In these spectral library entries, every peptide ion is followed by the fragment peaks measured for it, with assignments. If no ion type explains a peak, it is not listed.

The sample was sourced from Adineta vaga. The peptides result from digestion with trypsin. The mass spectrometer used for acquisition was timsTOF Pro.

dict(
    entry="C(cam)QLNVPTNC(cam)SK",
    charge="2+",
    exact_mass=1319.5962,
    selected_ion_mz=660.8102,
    productMz=np.array([272.070,289.095,374.183,473.181,499.187,508.216,516.226,572.284,597.286,598.267,615.288,688.312,689.295,706.319,805.392,919.425,1032.522]),
    ab=np.array([51,130,31,47,40,101,127,35,127,86,188,82,104,1000,202,278,72]),
    assignment=["b2-NH3","b2","a3","internal PTNC(cam)","b4-NH3","y4","b4","y10-NH3^2","b5-H2O","b5-NH3","b5","y6-H2O","y6-NH3","y6","y7","y8","y9"]
)
Match confidence: 99%

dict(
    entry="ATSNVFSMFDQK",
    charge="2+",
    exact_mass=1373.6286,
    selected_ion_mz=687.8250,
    productMz=np.array([242.114,258.145,275.171,301.150,356.158,357.141,366.152,372.192,374.168,390.200,402.198,445.241,455.226,456.210,473.236,520.240,537.268,620.305,668.307,679.310,738.311,755.340,902.409,1001.476,1098.490,1115.519,1184.539,1185.531,1202.551]),
    ab=np.array([19,39,42,39,62,33,18,36,71,77,38,70,30,71,149,20,149,30,158,29,26,476,1000,184,24,107,32,58,150]),
    assignment=["b3-H2O","y2-NH3","y2","internal SNV","b4-H2O","b4-NH3","internal FSM","y3-H2O","b4","y3","internal TSNV","a5","b5-H2O","b5-NH3","b5","y4-NH3","y4","b6","y5","precursor-NH3^2","y6-NH3","y6","y7","y8","y9-NH3","y9","y10-H2O","y10-NH3","y10"]
)
Match confidence: 99%